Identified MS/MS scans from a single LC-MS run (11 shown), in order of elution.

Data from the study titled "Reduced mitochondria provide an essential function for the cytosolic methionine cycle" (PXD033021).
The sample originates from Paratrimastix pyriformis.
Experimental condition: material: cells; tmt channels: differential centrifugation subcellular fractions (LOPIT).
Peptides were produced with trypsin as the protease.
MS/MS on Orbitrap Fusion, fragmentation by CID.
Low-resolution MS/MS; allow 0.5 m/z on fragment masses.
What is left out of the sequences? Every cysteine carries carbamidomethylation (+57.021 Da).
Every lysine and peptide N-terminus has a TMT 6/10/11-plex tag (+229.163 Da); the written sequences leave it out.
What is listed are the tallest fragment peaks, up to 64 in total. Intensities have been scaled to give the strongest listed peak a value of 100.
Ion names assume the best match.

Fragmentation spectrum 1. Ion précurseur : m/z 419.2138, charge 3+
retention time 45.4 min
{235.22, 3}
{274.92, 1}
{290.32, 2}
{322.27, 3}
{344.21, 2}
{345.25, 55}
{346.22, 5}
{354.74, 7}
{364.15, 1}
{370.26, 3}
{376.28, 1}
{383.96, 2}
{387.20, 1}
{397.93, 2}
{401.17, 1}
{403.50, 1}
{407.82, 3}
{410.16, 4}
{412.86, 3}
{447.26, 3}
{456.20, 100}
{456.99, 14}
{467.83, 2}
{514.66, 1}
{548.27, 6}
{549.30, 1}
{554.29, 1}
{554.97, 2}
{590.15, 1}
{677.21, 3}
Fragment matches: 322.27 = y(2) +FR; 548.27 = y(4) +PE; 677.21 = y(5) +Q(+0.98); 407.82 = y(6)++ +H; 456.20 = y(7)++ +P; 345.25 = b(1) +D; 354.74 = b(4)++ +PHQ(+0.98); 447.26 = y(7)-H2O++; 549.30 = y(4) isotope
Leading candidate: DPHQ(+0.98)PEFR
Confidence: 0.98
Formula: C53[13C]4H83N14[15N]O17
Error: -0.0 ppm
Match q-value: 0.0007
Residues whose order the peaks leave open: P5-E6, F7-R8

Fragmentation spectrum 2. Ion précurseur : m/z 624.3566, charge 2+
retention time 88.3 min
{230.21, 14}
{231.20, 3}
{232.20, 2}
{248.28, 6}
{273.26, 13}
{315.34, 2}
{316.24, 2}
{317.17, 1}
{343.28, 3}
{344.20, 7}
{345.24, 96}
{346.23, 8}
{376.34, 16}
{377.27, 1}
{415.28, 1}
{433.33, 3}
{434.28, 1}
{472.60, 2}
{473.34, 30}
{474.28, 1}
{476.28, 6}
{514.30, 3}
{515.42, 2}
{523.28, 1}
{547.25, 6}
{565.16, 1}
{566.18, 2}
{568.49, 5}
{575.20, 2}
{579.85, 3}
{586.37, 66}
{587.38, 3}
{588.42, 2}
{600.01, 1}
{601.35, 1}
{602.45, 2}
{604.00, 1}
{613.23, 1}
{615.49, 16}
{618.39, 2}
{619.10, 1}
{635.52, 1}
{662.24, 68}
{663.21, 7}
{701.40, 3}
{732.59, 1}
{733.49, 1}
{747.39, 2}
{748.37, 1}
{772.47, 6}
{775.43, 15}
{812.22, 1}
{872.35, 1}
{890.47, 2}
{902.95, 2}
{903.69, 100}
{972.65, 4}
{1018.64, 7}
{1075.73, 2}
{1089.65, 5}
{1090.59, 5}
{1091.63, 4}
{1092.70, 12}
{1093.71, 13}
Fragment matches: 376.34 = y(1) +K; 473.34 = y(2) +P; 586.37 = y(3) +L; 701.40 = y(4) +D; 772.47 = y(5) +A; 903.69 = y(6) +M; 345.24 = b(1) +N(+0.98); 476.28 = b(2) +M; 547.25 = b(3) +A; 662.24 = b(4) +D; 775.43 = b(5) +L; 568.49 = y(3)-H2O; 615.49 = precursor-H2O++; 377.27 = y(1) isotope; 474.28 = y(2) isotope; 587.38 = y(3) isotope; 663.21 = b(4) isotope
Leading candidate: N(+0.98)MADLPK
Confidence: 0.99
Formula: C49[13C]8H96N10[15N]2O16S
Error: -0.8 ppm
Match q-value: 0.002
Residues whose order the peaks leave open: none

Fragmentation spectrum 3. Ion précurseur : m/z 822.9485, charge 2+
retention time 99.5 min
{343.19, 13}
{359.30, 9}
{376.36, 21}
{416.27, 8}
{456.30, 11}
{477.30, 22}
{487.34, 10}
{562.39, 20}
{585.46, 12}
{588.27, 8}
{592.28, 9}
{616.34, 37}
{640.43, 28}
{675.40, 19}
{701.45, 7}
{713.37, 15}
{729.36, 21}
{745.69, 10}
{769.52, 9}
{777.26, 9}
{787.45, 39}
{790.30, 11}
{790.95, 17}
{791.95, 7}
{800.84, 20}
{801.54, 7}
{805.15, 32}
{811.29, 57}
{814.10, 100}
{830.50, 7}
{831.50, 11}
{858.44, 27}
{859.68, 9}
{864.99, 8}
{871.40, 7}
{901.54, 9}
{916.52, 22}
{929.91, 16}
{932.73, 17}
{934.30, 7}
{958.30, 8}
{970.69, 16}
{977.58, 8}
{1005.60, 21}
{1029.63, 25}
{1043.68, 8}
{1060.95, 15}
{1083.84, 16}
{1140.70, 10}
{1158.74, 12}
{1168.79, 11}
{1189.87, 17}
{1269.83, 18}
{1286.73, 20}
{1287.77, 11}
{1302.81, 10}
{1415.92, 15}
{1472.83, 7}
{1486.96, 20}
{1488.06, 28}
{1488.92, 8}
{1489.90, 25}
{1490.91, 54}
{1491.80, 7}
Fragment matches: 376.36 = y(1) +K; 477.30 = y(2) +T; 640.43 = y(3) +Y; 787.45 = y(4) +F; 916.52 = y(5) +E; 1029.63 = y(6) +L; 1158.74 = y(7) +E; 1286.73 = y(9) +GA; 416.27 = b(2) +EG; 487.34 = b(3) +A; 616.34 = b(4) +E; 729.36 = b(5) +L; 858.44 = b(6) +E; 1005.60 = b(7) +F; 769.52 = y(4)-H2O; 588.27 = a(4); 701.45 = a(5); 830.50 = a(6); 977.58 = a(7); 359.30 = b(1) or y(1)-NH3; 814.10 = precursor-H2O++; 1287.77 = y(9) isotope
Leading candidate: EGAELEFYTK
Confidence: 0.99
Formula: C70[13C]8H119N13[15N]2O23
Error: +0.7 ppm
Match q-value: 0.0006
Protein's organism: Paratrimastix pyriformis
Cleavage: one end was not made by the enzyme
Residues whose order the peaks leave open: none

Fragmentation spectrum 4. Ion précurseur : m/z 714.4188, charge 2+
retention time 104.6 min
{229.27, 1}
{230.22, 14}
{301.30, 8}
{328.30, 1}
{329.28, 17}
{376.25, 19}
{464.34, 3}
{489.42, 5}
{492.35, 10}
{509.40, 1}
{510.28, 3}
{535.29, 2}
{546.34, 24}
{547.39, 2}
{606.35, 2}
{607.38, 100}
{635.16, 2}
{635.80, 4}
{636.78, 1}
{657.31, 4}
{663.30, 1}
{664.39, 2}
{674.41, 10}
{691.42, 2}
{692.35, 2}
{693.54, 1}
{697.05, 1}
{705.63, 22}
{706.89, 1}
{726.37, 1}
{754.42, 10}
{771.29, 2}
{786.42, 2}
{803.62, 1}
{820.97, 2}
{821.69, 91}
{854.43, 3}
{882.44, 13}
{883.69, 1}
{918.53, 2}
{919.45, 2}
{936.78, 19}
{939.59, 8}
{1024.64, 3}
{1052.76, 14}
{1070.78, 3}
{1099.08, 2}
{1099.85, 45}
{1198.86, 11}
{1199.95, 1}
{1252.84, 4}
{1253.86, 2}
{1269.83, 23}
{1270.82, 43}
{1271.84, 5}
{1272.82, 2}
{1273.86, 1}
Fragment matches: 376.25 = y(1) +K; 489.42 = y(2) +L; 546.34 = y(3) +G; 674.41 = y(4) +Q; 821.69 = y(5) +F; 936.78 = y(6) +D; 1099.85 = y(7) +Y; 329.28 = b(1) +V; 492.35 = b(2) +Y; 607.38 = b(3) +D; 754.42 = b(4) +F; 882.44 = b(5) +Q; 939.59 = b(6) +G; 1052.76 = b(7) +L; 657.31 = y(4)-NH3; 301.30 = a(1); 464.34 = a(2); 854.43 = a(5); 1024.64 = a(7); 705.63 = precursor-H2O++; 547.39 = y(3) isotope
Leading candidate: VYDFQGLK
Confidence: 0.99
Formula: C62[13C]8H108N12[15N]2O17
Error: +0.3 ppm
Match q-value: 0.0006
Cleavage: one end was not made by the enzyme
Residues whose order the peaks leave open: none

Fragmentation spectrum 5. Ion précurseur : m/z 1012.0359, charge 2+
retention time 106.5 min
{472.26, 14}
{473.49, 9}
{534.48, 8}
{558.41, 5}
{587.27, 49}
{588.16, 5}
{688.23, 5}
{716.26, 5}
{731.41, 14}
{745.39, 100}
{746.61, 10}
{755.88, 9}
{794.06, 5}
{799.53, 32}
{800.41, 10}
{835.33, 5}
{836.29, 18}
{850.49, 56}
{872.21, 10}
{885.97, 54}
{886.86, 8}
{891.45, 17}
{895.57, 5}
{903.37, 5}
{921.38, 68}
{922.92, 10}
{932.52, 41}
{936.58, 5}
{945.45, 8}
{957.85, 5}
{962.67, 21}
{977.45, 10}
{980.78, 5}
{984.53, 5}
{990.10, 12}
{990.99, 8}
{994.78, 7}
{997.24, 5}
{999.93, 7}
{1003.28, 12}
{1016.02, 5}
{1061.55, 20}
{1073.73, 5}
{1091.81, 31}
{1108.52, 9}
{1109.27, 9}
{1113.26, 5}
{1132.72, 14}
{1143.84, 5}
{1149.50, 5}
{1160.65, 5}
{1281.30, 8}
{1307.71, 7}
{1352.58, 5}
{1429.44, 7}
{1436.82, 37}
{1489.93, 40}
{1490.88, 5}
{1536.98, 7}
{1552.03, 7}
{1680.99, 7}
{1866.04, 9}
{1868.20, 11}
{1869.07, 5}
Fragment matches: 534.48 = y(5); 891.45 = y(6) +K; 962.67 = y(7) +A; 1091.81 = y(8) +E; 1307.71 = y(10) +TD; 1436.82 = y(11) +E; 1552.03 = y(12) +D; 1680.99 = y(13) +E; 472.26 = b(2) +LE; 587.27 = b(3) +D; 716.26 = b(4) +E; 932.52 = b(6) +TD; 1061.55 = b(7) +E; 1132.72 = b(8) +A; 1489.93 = b(9) +K; 745.39 = b(9)++; 794.06 = b(10)++ +P; 850.49 = b(11)++ +L; 885.97 = b(12)++ +A; 921.38 = b(13)++ +A; 1073.73 = y(8)-H2O; 799.53 = b(5)-H2O; 1003.28 = precursor-H2O++; 588.16 = b(3) isotope; 800.41 = b(5)-H2O isotope; 1490.88 = b(9) isotope
Leading candidate: LEDETDEAKPLAAY
Confidence: 0.99
Formula: C84[13C]8H145N17[15N]2O31
Error: +0.5 ppm
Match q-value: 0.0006
Cleavage: one end was not made by the enzyme
Residues whose order the peaks leave open: T5-D6

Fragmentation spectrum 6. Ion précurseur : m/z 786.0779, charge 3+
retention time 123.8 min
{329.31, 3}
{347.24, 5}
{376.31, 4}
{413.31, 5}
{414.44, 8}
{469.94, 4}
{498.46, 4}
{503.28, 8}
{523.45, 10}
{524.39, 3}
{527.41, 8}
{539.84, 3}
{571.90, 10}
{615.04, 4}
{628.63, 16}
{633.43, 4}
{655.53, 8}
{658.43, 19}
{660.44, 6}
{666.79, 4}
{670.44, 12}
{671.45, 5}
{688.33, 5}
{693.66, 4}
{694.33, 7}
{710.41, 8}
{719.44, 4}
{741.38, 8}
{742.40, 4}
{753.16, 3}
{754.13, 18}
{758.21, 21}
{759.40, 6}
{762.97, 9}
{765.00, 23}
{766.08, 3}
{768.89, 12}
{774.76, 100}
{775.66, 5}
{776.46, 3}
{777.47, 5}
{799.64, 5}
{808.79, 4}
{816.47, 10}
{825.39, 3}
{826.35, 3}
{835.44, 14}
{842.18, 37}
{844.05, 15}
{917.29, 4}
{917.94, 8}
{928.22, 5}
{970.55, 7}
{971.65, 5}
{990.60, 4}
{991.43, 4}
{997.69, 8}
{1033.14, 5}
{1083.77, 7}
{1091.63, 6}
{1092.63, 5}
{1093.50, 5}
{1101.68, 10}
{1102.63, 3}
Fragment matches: 376.31 = y(1) +K; 523.45 = y(2) +F; 670.44 = y(3) +F; 741.38 = y(4) +A; 842.18 = y(5) +T; 970.55 = y(6) +Q; 1101.68 = y(7) +M; 503.28 = b(3) +TGN(+0.98); 688.33 = b(5) +GQ; 825.39 = b(6) +H; 498.46 = b(8)++ +IG; 571.90 = b(9)++ +M(+15.99); 628.63 = b(10)++ +I; 844.05 = b(14)++; 758.21 = b(12)++ or y(11)-NH3++; 524.39 = y(2) isotope; 671.45 = y(3) isotope; 742.40 = y(4) isotope; 971.65 = y(6) isotope; 1102.63 = y(7) isotope
Leading candidate: TGN(+0.98)GQHIGM(+15.99)IMQTAFFK
Confidence: 0.90
Formula: C99[13C]8H168N24[15N]2O29S2
Error: -0.1 ppm
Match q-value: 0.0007
Residues whose order the peaks leave open: T1-N3, G4-Q5, I7-G8

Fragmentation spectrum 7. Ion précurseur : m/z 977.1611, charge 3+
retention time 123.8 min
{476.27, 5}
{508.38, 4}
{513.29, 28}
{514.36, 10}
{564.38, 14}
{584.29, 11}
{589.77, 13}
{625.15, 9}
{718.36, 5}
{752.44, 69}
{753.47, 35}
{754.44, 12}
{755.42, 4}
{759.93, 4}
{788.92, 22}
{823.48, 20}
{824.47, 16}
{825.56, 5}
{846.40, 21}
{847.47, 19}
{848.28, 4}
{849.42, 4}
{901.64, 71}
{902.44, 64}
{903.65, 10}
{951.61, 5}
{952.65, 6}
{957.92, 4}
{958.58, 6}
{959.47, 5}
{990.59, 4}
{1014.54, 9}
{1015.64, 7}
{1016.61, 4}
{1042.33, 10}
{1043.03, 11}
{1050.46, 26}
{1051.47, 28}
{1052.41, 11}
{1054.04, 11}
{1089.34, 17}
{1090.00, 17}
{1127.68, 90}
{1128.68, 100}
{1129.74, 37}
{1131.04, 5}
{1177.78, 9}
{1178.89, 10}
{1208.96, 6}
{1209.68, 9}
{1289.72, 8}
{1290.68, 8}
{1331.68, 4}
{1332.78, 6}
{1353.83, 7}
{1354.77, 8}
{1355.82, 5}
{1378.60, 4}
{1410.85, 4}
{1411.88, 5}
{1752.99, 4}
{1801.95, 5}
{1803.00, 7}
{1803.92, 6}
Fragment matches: 513.29 = y(4); 584.29 = y(5) +A; 752.44 = y(7) +PA; 823.48 = y(8) +A; 951.61 = y(10) +GA; 1177.78 = y(12) +PE; 759.93 = y(15)++ +PED; 1801.95 = y(18) +PEG; 901.64 = y(18)++; 957.92 = y(19)++ +L; 1042.33 = y(21)++ +PA; 476.27 = b(2) +MD; 718.36 = b(4) +LE; 846.40 = b(5) +Q; 1014.54 = b(7) +PA; 1127.68 = b(8) +L; 564.38 = b(8)++; 1353.83 = b(10) +PE; 1410.85 = b(11) +G; 1089.34 = b(19)++; 1128.68 = b(20)-H2O++; 514.36 = y(4) isotope; 753.47 = y(7) isotope; 1015.64 = b(7) isotope
Leading candidate: MDLEQPALPEGPEDPEGAAPAAPQLR via the M+1 peak
Confidence: 0.99
Formula: C124[13C]4H203N32[15N]O43S
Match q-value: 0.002
Protein's organism: Paratrimastix pyriformis
Residues whose order the peaks leave open: M1-D2, L3-E4, P6-A7, P9-E10, P12-D14, P15-E16, G17-A18, P20-A21, P23-R26

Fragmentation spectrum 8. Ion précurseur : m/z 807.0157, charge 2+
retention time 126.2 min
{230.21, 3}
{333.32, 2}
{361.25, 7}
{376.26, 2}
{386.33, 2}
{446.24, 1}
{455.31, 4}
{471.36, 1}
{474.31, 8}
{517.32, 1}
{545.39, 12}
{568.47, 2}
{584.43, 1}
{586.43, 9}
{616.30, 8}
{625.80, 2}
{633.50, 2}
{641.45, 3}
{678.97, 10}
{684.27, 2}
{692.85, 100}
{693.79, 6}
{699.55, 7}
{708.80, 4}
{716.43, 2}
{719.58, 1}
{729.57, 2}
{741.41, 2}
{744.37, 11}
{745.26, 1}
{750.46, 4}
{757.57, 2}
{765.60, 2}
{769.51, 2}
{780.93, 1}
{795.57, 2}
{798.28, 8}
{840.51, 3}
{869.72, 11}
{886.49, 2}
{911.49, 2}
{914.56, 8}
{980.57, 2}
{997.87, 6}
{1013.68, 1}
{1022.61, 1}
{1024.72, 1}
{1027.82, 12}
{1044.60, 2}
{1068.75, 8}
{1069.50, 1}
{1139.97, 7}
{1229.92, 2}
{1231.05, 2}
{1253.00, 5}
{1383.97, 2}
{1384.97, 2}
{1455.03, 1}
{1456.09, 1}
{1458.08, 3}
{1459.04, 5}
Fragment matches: 586.43 = y(3) +KPI; 699.55 = y(4) +I; 869.72 = y(6) +GL; 997.87 = y(7) +Q; 1068.75 = y(8) +A; 1139.97 = y(9) +A; 1253.00 = y(10) +L; 361.25 = b(1) +M; 474.31 = b(2) +L; 545.39 = b(3) +A; 616.30 = b(4) +A; 744.37 = b(5) +Q; 914.56 = b(7) +GL; 1027.82 = b(8) +I; 692.85 = b(9)++ +K; 795.57 = y(5)-NH3; 980.57 = y(7)-NH3; 333.32 = a(1); 716.43 = a(5); 798.28 = precursor-H2O++; 745.26 = b(5) isotope
Leading candidate: MLAAQGLIKPI
Confidence: 0.99
Formula: C69[13C]8H135N15[15N]2O17S
Error: +1.0 ppm
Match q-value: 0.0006
Protein's organism: Paratrimastix pyriformis
Cleavage: one end was not made by the enzyme
Residues whose order the peaks leave open: G6-L7, P10-I11

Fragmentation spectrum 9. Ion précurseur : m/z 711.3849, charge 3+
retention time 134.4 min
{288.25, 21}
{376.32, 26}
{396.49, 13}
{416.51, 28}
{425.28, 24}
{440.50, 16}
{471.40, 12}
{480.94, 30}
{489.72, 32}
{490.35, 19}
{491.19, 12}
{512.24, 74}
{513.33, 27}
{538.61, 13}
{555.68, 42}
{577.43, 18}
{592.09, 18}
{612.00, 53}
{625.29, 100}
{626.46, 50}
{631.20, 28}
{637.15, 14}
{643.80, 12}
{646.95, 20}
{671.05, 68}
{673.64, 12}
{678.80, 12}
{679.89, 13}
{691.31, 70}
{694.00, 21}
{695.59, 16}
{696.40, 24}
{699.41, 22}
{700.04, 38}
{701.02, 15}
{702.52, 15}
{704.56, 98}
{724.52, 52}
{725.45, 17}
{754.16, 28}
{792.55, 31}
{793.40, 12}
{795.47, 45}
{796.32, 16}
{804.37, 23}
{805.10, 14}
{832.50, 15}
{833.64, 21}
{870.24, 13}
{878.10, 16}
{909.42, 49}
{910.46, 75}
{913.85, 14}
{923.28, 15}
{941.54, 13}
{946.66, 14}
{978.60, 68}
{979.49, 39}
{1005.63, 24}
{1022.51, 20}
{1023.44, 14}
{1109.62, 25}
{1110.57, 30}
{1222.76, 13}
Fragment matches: 288.25 = y(2) +LR; 425.28 = y(3) +H; 512.24 = y(4) +S; 625.29 = y(5) +I; 724.52 = y(6) +V; 795.47 = y(7) +A; 909.42 = y(8) +N; 1022.51 = y(9) +I; 577.43 = y(10)++ +M; 691.31 = b(5); 792.55 = b(6) +T; 978.60 = b(8) +GE; 1109.62 = b(9) +M; 555.68 = b(9)++; 1222.76 = b(10) +I; 612.00 = b(10)++; 704.56 = b(12)++ +NA; 754.16 = b(13)++ +V; 695.59 = b(12)-H2O++; 376.32 = a(2); 513.33 = y(4) isotope; 626.46 = y(5) isotope; 725.45 = y(6) isotope; 793.40 = b(6) isotope; 796.32 = y(7) isotope; 979.49 = b(8) isotope; 1023.44 = y(9) isotope
Leading candidate: SSSTVTGEMINAVISHLR via the M+1 peak
Confidence: 0.90
Other candidates: SSSTVTGEMIN(+0.98)AVISHLR, probability 0.05
Formula: C87[13C]4H156N25[15N]O30S
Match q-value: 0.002
Protein's organism: Paratrimastix pyriformis
Residues whose order the peaks leave open: S1-V5, G7-E8, L17-R18

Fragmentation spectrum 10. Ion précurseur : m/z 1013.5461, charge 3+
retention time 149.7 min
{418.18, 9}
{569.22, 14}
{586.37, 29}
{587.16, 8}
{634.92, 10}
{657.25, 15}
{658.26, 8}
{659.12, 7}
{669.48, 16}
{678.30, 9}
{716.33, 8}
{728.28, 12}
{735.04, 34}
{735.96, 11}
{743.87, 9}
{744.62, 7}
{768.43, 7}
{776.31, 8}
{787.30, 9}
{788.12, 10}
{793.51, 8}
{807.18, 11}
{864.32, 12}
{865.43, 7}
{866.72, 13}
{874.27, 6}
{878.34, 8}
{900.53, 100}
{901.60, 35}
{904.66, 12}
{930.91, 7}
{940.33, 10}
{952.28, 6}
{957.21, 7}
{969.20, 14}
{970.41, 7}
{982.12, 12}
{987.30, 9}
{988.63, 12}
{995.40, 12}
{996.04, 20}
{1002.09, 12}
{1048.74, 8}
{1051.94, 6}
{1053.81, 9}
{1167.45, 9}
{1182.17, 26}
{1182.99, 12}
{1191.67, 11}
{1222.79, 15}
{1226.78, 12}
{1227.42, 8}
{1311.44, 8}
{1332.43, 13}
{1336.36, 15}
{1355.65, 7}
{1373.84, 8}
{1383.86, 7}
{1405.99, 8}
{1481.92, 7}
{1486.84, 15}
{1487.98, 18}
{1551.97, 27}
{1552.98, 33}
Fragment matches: 418.18 = y(4); 586.37 = y(6) +PA; 657.25 = y(7) +A; 1383.86 = y(15); 1551.97 = y(17) +PA; 716.33 = b(5); 787.30 = b(6) +A; 900.53 = b(7) +I; 1373.84 = b(12); 1486.84 = b(13) +L; 1048.74 = b(20)++; 1226.78 = b(24)++; 1355.65 = b(12)-H2O; 1182.17 = b(23)-H2O++; 658.26 = y(7) isotope; 901.60 = b(7) isotope; 1487.98 = b(13) isotope
Leading candidate: NEATAAIPTSTSLPAPTTAALTAAPALSAQ via the M+1 peak
Confidence: 0.90
Formula: C129[13C]4H222N33[15N]O46
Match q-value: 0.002
Protein's organism: Paratrimastix pyriformis
Residues whose order the peaks leave open: N1-A5, P8-S12, P14-A15, P16-A20, L21-A23, P25-A26, L27-Q30

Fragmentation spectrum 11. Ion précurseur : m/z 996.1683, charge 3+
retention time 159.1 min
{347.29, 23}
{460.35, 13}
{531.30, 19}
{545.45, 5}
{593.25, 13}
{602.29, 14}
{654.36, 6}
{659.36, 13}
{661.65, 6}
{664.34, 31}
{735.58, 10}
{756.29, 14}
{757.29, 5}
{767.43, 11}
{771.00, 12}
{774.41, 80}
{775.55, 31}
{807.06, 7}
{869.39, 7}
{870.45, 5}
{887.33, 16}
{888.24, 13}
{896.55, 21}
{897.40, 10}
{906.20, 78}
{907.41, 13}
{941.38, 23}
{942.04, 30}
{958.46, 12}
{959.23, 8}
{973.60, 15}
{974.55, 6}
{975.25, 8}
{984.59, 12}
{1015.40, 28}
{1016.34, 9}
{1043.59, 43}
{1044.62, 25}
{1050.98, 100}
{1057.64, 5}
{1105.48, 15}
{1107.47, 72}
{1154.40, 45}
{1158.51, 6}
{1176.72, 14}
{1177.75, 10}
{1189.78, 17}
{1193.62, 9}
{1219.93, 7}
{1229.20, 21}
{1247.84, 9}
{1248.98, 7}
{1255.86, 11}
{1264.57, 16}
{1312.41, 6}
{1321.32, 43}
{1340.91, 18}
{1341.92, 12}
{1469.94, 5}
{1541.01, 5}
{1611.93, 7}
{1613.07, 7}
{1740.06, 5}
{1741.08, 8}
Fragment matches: 347.29 = y(3) +DGR; 460.35 = y(4) +I; 531.30 = y(5) +A; 602.29 = y(6) +A; 659.36 = y(7) +G; 774.41 = y(8) +N(+0.98); 887.33 = y(9) +L; 958.46 = y(10) +A; 1105.48 = y(11) +M(+15.99); 1176.72 = y(12) +A; 1247.84 = y(13) +A; 654.36 = b(4); 767.43 = b(5) +I; 896.55 = b(6) +E; 1043.59 = b(7) +F; 1340.91 = b(10) +PTV; 1469.94 = b(11) +E; 735.58 = b(11)++; 1541.01 = b(12) +A; 771.00 = b(12)++; 1611.93 = b(13) +A; 1740.06 = b(14) +Q; 906.20 = b(15)++ +A; 1015.40 = b(17)++ +AM(+15.99); 1050.98 = b(18)++ +A; 1107.47 = b(19)++ +L; 1264.57 = b(23)++; 756.29 = y(8)-H2O; 869.39 = y(9)-H2O; 1219.93 = b(22)-H2O++; 941.38 = b(16)++ or y(10)-NH3; 775.55 = y(8) isotope; 897.40 = b(6) isotope; 1044.62 = b(7) isotope; 1177.75 = y(12) isotope; 1341.92 = b(10) isotope; 1613.07 = b(13) isotope
Leading candidate: GFGYIEFPTVEAAQAAM(+15.99)ALN(+0.98)GAAIDGR
Confidence: 0.98
Formula: C130[13C]4H205N32[15N]O42S
Error: +2.9 ppm
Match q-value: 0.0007
Protein's organism: Paratrimastix pyriformis
Residues whose order the peaks leave open: G1-Y4, P8-V10, D25-R27